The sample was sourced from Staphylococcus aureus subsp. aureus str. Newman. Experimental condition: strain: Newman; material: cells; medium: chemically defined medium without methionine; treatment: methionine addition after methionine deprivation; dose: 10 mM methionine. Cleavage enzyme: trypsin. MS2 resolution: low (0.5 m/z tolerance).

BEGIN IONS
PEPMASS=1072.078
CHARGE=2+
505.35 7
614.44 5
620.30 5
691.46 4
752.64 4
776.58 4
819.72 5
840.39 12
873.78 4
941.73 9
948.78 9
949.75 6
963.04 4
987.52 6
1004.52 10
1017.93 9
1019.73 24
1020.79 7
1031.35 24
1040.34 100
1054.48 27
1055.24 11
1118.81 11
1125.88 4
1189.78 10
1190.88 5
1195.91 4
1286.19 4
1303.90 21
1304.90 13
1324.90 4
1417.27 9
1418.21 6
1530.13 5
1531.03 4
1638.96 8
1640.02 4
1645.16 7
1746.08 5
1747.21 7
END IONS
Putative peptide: M[+15.9949]NK[+8.0142]TDLINAVAEQADLTK[+8.0142]K[+8.0142]
Assignment confidence: firm
Elemental formula: C71[13C]18H155N19[15N]6O32S
Theoretical neutral mass: 2142.1417 Da
Share of listed intensity explained: 47%
Bonds covered: 12 of 18
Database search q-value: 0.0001
Protein match: DNA-binding protein HU (hup, Q99U17)
Precursor neutral mass: 2142.141 Da
Annotated peaks:
505.35 → y4
614.44 → b5
691.46 → y6
819.72 → y7
840.39 → b7
873.78 → y16 2+
941.73 → y17 2+
948.78 → y8
949.75 → y8 isotope
1019.73 → y9
1020.79 → y9 isotope
1118.81 → y10
1189.78 → y11
1190.88 → y11 isotope
1195.91 → b11
1303.90 → y12
1304.90 → y12 isotope
1324.90 → b12
1530.13 → y14
1531.03 → y14 isotope
1638.96 → b15
1640.02 → b15 isotope
1645.16 → y15
1746.08 → y16
1747.21 → y16 isotope